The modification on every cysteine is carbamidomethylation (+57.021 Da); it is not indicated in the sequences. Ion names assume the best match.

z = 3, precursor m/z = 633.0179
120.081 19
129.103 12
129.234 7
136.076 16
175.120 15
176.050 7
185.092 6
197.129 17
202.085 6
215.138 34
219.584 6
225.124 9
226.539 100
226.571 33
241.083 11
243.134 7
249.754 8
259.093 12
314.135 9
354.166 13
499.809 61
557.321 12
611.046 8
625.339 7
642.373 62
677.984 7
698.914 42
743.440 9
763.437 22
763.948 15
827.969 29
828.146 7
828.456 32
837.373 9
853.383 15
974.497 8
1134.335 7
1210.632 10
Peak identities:
| m/z | ion |
|---|---|
| 175.120 | y1+ |
| 743.440 | y7+ |
| 499.809 | y9++ |
| 557.321 | y10++ |
| 642.373 | y12++ |
| 698.914 | y13++ |
| 763.437 | y14++ |
| 827.969 | y15++ |
| 243.134 | b2+ |
| 225.124 | b2-H2O+ |
| 354.166 | b3-H2O+ |
| 215.138 | a2+ |
| 185.092 | internal PS |
| 241.083 | internal EE-H2O |
| 259.093 | internal EE |
Call: ELEELGLDVRPSIAVTR (very high)
Mass error: +0.1 ppm; Bond coverage: 8 of 16; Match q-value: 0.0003

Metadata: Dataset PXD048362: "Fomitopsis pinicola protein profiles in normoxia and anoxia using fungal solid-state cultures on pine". The sample is from Fomitopsis pinicola. Protease: trypsin. Source instrument: Orbitrap Exploris 480.